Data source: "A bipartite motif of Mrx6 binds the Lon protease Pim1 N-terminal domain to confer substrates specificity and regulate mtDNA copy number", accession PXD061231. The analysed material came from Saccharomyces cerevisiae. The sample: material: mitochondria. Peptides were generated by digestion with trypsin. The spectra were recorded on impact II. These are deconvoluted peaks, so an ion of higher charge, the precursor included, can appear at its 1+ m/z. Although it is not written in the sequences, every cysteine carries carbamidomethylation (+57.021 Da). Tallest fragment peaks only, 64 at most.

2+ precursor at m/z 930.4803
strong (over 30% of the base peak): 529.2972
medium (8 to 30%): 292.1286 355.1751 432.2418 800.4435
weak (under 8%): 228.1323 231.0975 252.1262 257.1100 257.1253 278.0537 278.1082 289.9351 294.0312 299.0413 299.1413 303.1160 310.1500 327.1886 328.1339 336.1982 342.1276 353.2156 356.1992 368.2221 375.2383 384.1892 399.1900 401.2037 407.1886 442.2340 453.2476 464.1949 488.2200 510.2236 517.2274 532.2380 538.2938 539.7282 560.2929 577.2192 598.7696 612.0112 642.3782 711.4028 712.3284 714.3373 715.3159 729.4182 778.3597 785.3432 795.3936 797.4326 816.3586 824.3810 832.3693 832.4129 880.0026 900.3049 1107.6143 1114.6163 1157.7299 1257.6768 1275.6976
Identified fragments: {"432.2418": "y4", "529.2972": "y5 +P", "642.3782": "y6 +I", "729.4182": "y7 +S", "800.4435": "y8 +A", "1275.6976": "y12", "231.0975": "b2 +ET", "399.1900": "b4 +PA", "711.4028": "y7-H2O", "1257.6768": "y12-H2O", "355.1751": "int(PAW)", "464.1949": "int(WYN)"}
Peptide call: ETPAWYNVVASIPPSTK (confidence 99%)
Modifications: none
Formula: C86H130N20O26
Calculated mass: 1858.9465 Da
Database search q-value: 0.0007
From protein: Small ribosomal subunit protein mS23 (RSM25, P40496)
Residues: 25-41
Neutral mass: 1858.946 Da
Order not fixed by the main ion series: E1-T2, P3-A4, Y6-V9, P14-K17